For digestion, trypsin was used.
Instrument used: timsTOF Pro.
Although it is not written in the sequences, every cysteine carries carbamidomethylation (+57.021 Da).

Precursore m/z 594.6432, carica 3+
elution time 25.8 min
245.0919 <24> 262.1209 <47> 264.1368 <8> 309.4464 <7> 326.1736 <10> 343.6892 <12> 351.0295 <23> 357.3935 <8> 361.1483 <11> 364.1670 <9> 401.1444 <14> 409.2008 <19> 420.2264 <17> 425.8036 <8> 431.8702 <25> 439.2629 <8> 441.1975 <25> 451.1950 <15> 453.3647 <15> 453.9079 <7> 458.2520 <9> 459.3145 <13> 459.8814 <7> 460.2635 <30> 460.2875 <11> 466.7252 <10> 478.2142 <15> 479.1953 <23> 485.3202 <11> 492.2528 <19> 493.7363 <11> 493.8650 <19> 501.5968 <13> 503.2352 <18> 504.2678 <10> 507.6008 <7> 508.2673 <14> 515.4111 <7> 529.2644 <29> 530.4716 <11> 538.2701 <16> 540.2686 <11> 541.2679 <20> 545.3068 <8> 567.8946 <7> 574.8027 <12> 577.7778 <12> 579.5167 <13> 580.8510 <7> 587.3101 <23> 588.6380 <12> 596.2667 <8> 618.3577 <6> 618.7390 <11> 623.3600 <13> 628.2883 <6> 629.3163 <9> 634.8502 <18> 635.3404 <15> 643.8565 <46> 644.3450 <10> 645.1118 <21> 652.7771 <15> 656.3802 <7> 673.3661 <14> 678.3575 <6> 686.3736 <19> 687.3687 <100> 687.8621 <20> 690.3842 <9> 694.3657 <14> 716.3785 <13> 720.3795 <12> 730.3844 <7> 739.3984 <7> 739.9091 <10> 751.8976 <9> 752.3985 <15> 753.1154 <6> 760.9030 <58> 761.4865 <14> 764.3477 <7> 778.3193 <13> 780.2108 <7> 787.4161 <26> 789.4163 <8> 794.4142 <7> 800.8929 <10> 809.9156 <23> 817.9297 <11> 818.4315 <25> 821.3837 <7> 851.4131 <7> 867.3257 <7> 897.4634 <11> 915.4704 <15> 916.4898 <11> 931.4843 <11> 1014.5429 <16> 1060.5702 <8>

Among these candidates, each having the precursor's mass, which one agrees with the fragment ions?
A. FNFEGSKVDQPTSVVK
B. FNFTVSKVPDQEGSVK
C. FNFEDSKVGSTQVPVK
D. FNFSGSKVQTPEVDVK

Option D. Totals of matched b and y ions: 4 for A, 5 for B, 4 for C and 10 for D.

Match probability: 0.99
Fragment matches:
b2-NH3 245.09
b2 262.12
internal PEV 326.17
y6++ 343.69
internal PEVD 441.20
b4-H2O 478.21
b4-NH3 479.20
y14+++ 507.60
b10-NH3++ 540.27
p-H2O+++ 588.64
y12-H2O++ 634.85
y12-NH3++ 635.34
y12++ 643.86
y13-H2O++ 678.36
y6 686.37
y13++ 687.37
y14-H2O++ 751.90
y14-NH3++ 752.40
y14++ 760.90
y7 787.42
y15++ 817.93
y8-H2O 897.46
y8 915.47
y9 1014.54